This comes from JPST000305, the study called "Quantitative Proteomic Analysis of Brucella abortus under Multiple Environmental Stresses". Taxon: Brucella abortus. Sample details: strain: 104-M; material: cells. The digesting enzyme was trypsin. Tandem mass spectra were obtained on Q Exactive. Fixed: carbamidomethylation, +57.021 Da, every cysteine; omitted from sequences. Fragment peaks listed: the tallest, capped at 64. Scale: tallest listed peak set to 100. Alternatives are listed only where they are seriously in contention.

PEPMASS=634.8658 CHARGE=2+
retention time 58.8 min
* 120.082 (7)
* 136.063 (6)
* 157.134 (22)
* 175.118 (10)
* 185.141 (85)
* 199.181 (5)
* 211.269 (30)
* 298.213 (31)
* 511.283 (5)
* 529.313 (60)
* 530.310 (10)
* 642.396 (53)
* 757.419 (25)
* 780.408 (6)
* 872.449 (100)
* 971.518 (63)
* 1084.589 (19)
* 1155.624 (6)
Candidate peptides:
1) LALVDDLPGVTR (prob. 99%)
PTMs: none | Calculated mass: 1267.7136 Da | Matched intensity: 72% | Bond coverage: 8 of 11 | From protein: GTPase Der (der, Q57EY6) | Location: 27-38 | Species: Brucella abortus
Fragment matches:
157.134 → a2
175.118 → y1
298.213 → b3
529.313 → y5
642.396 → y6
757.419 → y7
872.449 → y8
971.518 → y9
1084.589 → y10
1155.624 → y11